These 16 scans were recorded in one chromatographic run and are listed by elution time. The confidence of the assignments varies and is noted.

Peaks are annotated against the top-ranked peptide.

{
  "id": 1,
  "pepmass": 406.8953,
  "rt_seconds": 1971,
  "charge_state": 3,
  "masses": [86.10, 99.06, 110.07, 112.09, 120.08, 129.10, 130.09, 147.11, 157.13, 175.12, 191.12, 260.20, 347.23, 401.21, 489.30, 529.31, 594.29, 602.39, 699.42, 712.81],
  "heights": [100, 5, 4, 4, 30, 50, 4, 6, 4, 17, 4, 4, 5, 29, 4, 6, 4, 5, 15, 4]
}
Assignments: 147.11 [y1] | 260.20 [y2] | 347.23 [y3] | 489.30 [y5] | 602.39 [y6] | 129.10 [y1-H2O] | 130.09 [y1-NH3] | 529.31 [y11-NH3 2+] | 401.21 [parent-NH3 3+] | 86.10 [imm. L/I]
Matches:
#1 GSATTQALAASIK: 90%
Elemental formula: C51H91N15O19

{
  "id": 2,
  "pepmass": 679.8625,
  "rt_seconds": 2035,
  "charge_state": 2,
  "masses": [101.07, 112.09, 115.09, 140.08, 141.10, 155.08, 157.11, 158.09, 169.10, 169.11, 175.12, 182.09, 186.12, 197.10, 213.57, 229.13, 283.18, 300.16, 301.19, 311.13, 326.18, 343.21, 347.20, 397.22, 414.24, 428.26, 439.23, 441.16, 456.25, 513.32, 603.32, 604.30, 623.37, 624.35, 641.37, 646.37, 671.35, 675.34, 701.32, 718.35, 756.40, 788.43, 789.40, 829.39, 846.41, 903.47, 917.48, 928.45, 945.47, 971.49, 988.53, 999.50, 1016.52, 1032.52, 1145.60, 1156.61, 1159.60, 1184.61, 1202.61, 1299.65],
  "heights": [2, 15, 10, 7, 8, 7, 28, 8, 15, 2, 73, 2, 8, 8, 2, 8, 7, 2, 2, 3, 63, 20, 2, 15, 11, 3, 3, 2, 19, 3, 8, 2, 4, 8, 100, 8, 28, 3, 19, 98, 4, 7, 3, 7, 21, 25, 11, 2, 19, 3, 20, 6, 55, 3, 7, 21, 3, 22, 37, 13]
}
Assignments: 175.12 [y1] | 343.21 [y3] | 414.24 [y4] | 513.32 [y5] | 641.37 [y6] | 756.40 [y7] | 903.47 [y8] | 1032.52 [y9] | 1145.60 [y10] | 1202.61 [y11] | 456.25 [b4] | 603.32 [b5] | 718.35 [b6] | 846.41 [b7] | 945.47 [b8] | 1016.52 [b9] | 1184.61 [b11] | 157.11 [y1-H2O] | 158.09 [y1-NH3] | 229.13 [y2-NH3] | 326.18 [y3-NH3] | 397.22 [y4-NH3] | 624.35 [y6-NH3] | 197.10 [b2-NH3] | 439.23 [b4-NH3] | 701.32 [b6-NH3] | 829.39 [b7-NH3] | 928.45 [b8-NH3] | 999.50 [b9-NH3] | 428.26 [a4] | 917.48 [a8] | 988.53 [a9] | 1156.61 [a11] | 671.35 [parent-NH3 2+] | 141.10 [int AP-CO] | 169.10 [int AP] | 300.16 [int GLE] | 101.07 [imm. Q] | 112.09 [imm. R-NH3]
Matches:
#1 RGLEFDQVAPAR: 99%
Elemental formula: C59H95N19O18

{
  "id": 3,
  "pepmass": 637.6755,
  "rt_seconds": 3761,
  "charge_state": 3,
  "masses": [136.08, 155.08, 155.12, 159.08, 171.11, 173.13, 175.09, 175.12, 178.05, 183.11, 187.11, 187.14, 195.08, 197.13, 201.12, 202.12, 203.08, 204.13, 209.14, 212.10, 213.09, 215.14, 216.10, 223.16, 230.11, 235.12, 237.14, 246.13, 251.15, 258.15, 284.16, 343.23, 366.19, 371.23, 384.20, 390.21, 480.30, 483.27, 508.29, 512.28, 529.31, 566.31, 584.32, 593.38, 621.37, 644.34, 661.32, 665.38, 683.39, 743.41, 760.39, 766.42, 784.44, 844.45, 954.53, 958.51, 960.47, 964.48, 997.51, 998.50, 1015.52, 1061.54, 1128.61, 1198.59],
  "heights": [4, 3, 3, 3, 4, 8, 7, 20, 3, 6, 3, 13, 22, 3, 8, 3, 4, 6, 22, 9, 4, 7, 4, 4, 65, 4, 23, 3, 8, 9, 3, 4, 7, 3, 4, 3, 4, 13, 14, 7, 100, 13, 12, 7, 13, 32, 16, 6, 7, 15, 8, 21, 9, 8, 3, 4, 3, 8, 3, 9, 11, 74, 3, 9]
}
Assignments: 175.12 [y1] | 661.32 [y7] | 760.39 [y8] | 964.48 [y10] | 1061.54 [y11] | 1198.59 [y12] | 230.11 [b2] | 212.10 [b2-H2O] | 213.09 [b2-NH3] | 202.12 [a2] | 258.15 [int LSG] | 371.23 [int LSGL]
Matches:
#1 TQLSGLLHPGFVSAAGAER: 90%
Elemental formula: C84H135N25O26
Probable second peptide in the scan: HVFVTVTLGNTVDPASVR (3+, m/z 638.01): 237.14 [b2] | 384.20 [b3] | 483.27 [b4] | 529.31 [y5] | 644.34 [y6] | 683.39 [b6] | 743.41 [y7] | 784.44 [b7] | 844.45 [y8] | 954.53 [b9] | 1128.61 [y11]

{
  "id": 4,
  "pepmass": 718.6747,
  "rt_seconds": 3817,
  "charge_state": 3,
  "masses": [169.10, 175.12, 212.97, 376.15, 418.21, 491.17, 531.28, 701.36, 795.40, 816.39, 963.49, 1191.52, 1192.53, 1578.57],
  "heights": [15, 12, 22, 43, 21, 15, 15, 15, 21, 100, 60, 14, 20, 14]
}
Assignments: 175.12 [y1] | 418.21 [y4] | 531.28 [y5] | 795.40 [y7] | 963.49 [y9] | 701.36 [b7] | 816.39 [b8] | 1191.52 [b11] | 169.10 [int PA] | 376.15 [int DPY] | 491.17 [int DPYD] | 1192.53 [b11 M+1]
Matches:
#1 RGASETVDPYDPATYLGEGR: 90%
Elemental formula: C92H140N26O34

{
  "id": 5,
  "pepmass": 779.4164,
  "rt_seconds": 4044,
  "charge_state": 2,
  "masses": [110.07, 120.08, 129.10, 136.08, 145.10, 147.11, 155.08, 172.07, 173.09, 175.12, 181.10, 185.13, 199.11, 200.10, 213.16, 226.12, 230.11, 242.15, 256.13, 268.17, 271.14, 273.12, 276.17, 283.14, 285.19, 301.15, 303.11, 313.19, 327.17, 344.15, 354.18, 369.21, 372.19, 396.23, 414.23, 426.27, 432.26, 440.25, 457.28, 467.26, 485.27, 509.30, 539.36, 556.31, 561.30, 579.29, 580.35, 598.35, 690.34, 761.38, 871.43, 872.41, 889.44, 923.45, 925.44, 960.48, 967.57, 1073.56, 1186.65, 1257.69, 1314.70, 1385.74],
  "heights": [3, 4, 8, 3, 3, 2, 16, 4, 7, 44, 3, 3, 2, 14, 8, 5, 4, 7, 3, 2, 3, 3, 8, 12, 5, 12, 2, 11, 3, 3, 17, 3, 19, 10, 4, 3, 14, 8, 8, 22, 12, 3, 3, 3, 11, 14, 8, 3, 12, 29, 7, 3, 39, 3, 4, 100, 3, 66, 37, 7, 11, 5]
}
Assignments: 175.12 [y1] | 276.17 [y2] | 432.26 [y4] | 561.30 [y5] | 690.34 [y6] | 761.38 [y7] | 889.44 [y8] | 960.48 [y9] | 1073.56 [y10] | 1186.65 [y11] | 1257.69 [y12] | 1314.70 [y13] | 1385.74 [y14] | 173.09 [b2] | 301.15 [b4] | 372.19 [b5] | 485.27 [b6] | 598.35 [b7] | 871.43 [y8-H2O] | 872.41 [y8-NH3] | 155.08 [b2-H2O] | 226.12 [b3-H2O] | 283.14 [b4-H2O] | 354.18 [b5-H2O] | 467.26 [b6-H2O] | 580.35 [b7-H2O] | 145.10 [a2] | 457.28 [a6] | 185.13 [int AL] | 200.10 [int AQ] | 230.11 [int TAG] | 242.15 [int GAL] | 271.14 [int AQA] | 313.19 [int LAQ] | 426.27 [int LLAQ]
Matches:
#1 ATAGALLAQAEEGVTR: 99%
Elemental formula: C65H112N20O24

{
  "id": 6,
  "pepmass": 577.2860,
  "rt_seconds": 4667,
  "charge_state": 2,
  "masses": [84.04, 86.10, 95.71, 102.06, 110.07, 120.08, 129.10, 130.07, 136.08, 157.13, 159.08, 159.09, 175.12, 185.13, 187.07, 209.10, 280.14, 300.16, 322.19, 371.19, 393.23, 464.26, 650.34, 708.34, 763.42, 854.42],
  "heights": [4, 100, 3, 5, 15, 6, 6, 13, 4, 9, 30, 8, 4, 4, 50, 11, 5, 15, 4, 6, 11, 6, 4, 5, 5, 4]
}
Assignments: 854.42 [y8] | 187.07 [b2] | 300.16 [b3] | 371.19 [b4] | 763.42 [b8] | 159.08 [a2] | 157.13 [int AL-CO] | 185.13 [int AL] | 209.10 [int AH] | 280.14 [int AHA] | 322.19 [int IAH] | 393.23 [int AIAH] | 84.04 [imm. E-H2O] | 86.10 [imm. L/I] | 102.06 [imm. E] | 110.07 [imm. H] | 159.09 [imm. W]
Matches:
#1 DALAIAHAWEG: 90%
Elemental formula: C52H76N14O16

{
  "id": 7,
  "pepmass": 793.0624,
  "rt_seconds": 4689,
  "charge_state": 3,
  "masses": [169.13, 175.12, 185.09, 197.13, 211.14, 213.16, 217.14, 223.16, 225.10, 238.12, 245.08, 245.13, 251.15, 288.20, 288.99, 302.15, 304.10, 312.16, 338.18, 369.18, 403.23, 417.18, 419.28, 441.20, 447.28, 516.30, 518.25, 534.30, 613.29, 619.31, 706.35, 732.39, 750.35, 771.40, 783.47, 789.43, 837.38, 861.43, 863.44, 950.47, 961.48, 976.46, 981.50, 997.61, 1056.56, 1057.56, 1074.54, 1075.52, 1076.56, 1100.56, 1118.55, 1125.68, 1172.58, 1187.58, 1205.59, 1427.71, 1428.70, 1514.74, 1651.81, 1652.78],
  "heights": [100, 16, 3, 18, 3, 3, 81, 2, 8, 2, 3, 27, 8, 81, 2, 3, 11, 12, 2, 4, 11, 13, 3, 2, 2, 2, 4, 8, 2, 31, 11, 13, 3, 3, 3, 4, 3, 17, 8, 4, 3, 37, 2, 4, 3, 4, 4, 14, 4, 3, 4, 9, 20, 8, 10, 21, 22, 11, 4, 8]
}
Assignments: 175.12 [y1] | 976.46 [y8] | 1075.52 [y9] | 1172.58 [y10] | 1427.71 [y13] | 1514.74 [y14] | 1651.81 [y15] | 245.13 [b2] | 302.15 [b3] | 417.18 [b4] | 613.29 [b6] | 863.44 [b8] | 950.47 [b9] | 1118.55 [b11] | 1205.59 [b12] | 1100.56 [b11-H2O] | 1187.58 [b12-H2O] | 217.14 [a2] | 304.10 [int MGD] | 312.16 [int DPV] | 338.18 [int LHS] | 369.18 [int GDPV] | 534.30 [int PVLHS] | 1428.70 [y13 M+1]
Matches:
#1 IMGDPVLHSPASPVEEITDDVR: 99%
Elemental formula: C102H165N27O36S

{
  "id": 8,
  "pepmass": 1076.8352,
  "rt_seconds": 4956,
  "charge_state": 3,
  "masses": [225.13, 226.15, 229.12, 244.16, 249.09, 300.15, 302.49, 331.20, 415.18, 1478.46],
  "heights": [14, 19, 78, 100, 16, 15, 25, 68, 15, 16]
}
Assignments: 244.16 [y2] | 331.20 [y3] | 229.12 [b2] | 300.15 [b3] | 415.18 [b4] | 226.15 [y2-H2O] | 249.09 [int TM(ox)]
Matches:
#1 LDADTM(ox)TAIDEALGDTVNRDAENTYSVSPK: 60%
#2 another sequence or form: 40%

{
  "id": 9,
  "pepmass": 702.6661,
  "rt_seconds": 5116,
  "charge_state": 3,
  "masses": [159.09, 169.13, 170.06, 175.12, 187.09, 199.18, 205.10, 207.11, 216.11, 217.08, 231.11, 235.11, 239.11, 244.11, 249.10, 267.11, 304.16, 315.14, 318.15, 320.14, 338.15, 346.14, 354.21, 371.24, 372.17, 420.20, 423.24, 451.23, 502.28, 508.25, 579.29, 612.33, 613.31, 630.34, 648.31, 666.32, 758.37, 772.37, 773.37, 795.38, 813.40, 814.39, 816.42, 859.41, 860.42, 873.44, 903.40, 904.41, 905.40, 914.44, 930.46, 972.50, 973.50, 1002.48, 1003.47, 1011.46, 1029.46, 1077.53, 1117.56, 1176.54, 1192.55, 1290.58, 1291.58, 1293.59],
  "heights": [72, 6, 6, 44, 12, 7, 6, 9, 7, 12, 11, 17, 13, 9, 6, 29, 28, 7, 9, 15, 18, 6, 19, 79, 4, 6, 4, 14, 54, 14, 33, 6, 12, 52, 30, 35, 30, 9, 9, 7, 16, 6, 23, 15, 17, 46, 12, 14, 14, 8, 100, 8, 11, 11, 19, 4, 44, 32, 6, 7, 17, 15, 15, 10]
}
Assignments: 175.12 [y1] | 371.24 [y3] | 502.28 [y4] | 630.34 [y5] | 816.42 [y6] | 873.44 [y7] | 930.46 [y8] | 1077.53 [y9] | 1192.55 [y10] | 1293.59 [y11] | 267.11 [b2] | 338.15 [b3] | 451.23 [b4] | 508.25 [b5] | 579.29 [b6] | 666.32 [b7] | 813.40 [b8] | 914.44 [b9] | 1029.46 [b10] | 1176.54 [b11] | 1290.58 [b13] | 354.21 [y3-NH3] | 613.31 [y5-NH3] | 249.10 [b2-H2O] | 320.14 [b3-H2O] | 648.31 [b7-H2O] | 795.38 [b8-H2O] | 1011.46 [b10-H2O] | 239.11 [a2] | 423.24 [a4] | 205.10 [int FG] | 207.11 [int SF-CO] | 216.11 [int GW-CO] | 217.08 [int TD] | 235.11 [int SF] | 244.11 [int GW] | 315.14 [int WQ] | 372.17 [int GWQ] | 159.09 [imm. W] | 1291.58 [b13 M+1]
Matches:
#1 HEALGASFTDFGGWQMPVR: 99%
Elemental formula: C95H136N26O27S

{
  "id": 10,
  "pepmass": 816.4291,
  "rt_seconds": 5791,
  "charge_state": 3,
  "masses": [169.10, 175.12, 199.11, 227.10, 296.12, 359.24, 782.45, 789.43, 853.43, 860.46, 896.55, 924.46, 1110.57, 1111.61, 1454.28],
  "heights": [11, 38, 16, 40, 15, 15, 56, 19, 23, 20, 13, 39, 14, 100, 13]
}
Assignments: 175.12 [y1] | 359.24 [y3] | 853.43 [y7] | 924.46 [y8] | 1110.57 [y10] | 782.45 [b8] | 1111.61 [b11] | 860.46 [y8-CH4SO] | 789.43 [b16-NH3 2+] | 199.11 [int PE-CO] | 227.10 [int PE]
Matches:
#1 RALVVGADLTDPESVAAM(ox)FEAIR: 90%
Elemental formula: C106H175N29O35S

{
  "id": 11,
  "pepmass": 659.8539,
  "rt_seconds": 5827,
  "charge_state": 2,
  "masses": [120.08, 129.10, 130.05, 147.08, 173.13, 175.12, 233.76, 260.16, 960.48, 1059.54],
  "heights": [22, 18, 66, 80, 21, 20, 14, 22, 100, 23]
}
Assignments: 147.08 [y1] | 260.16 [y2] | 960.48 [b8] | 1059.54 [b9] | 130.05 [y1-NH3] | 120.08 [imm. F]
Matches:
#1 LRFDEIADVLQ: 90%
Elemental formula: C59H95N15O19

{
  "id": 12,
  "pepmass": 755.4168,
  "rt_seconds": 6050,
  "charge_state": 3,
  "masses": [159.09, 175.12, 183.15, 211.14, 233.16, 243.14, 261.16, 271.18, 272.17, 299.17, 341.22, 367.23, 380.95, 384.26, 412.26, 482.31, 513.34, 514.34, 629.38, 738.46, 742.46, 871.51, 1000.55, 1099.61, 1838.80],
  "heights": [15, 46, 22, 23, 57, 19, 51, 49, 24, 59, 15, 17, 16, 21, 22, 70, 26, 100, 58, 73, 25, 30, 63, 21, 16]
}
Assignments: 175.12 [y1] | 272.17 [y2] | 482.31 [y4] | 629.38 [y5] | 742.46 [y6] | 871.51 [y7] | 1000.55 [y8] | 1099.61 [y9] | 412.26 [b5] | 384.26 [a5] | 299.17 [int AAGV] | 367.23 [int GVPI]
Matches:
#1 IAAGVPITADQQVEEIFPLPR: 90%
Elemental formula: C103H166N26O31

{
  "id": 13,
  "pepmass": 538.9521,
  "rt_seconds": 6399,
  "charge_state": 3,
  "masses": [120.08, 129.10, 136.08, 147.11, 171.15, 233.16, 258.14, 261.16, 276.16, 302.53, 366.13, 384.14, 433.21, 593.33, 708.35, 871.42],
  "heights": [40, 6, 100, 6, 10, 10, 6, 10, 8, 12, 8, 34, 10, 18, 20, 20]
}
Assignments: 147.11 [y1] | 276.16 [y2] | 593.33 [y5] | 708.35 [y6] | 871.42 [y7] | 261.16 [b2] | 129.10 [y1-H2O] | 258.14 [y2-H2O] | 233.16 [a2] | 433.21 [int DAFV] | 120.08 [imm. F] | 136.08 [imm. Y]
Matches:
#1 FIVVDGLYDAFVEK: 90%
Elemental formula: C78H115N15O22

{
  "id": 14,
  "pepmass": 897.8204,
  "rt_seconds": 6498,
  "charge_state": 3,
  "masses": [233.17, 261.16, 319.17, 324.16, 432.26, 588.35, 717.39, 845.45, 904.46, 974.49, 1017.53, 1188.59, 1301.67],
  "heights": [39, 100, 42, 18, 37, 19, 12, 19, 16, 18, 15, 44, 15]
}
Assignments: 319.17 [y3] | 432.26 [y4] | 588.35 [y6] | 717.39 [y7] | 845.45 [y8] | 974.49 [y9] | 1188.59 [y11] | 1301.67 [y12] | 261.16 [b2] | 233.17 [a2] | 324.16 [int PPE]
Matches:
#1 LFIPPEPVQQQIIDVEQEGVLSGR: 90%
Elemental formula: C121H195N31O38

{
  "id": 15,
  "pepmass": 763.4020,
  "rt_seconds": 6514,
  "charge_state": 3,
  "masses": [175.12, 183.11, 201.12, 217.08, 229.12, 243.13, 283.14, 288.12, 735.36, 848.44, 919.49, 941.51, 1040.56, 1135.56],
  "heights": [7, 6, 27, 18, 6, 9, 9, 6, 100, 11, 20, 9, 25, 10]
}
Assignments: 175.12 [y1] | 735.36 [y6] | 848.44 [y7] | 919.49 [y8] | 1135.56 [y10] | 1040.56 [b10] | 283.14 [b3-H2O] | 183.11 [int IS-H2O] | 201.12 [int IS] | 217.08 [int SE] | 243.13 [int IE] | 288.12 [int SEA]
Matches:
#1 KDGVIEIEGVISEALPNAMFR: 90%
Elemental formula: C101H166N26O32S

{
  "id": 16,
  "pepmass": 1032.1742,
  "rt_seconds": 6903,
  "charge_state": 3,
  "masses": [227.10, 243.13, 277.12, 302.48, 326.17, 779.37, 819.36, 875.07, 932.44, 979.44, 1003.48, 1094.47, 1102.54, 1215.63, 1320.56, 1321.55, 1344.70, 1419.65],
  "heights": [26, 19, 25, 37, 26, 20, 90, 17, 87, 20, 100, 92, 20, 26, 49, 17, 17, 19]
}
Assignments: 819.36 [y7] | 932.44 [y8] | 1003.48 [y9] | 1102.54 [y10] | 1215.63 [y11] | 1344.70 [y12] | 779.37 [b8] | 979.44 [b10] | 1094.47 [b11] | 1320.56 [b13] | 1419.65 [b14] | 227.10 [int PE] | 243.13 [int EL] | 277.12 [int FE] | 326.17 [int PEV]
Matches:
#1 HAVDAGEVEADPEVLAFELVALNEEANSR: 90%
Elemental formula: C133H208N36O49

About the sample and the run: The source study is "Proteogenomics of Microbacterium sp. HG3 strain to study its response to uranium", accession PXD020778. The origin of the sample is Microbacterium sp. Digestion of the proteins employed trypsin. Instrument: Q Exactive HF.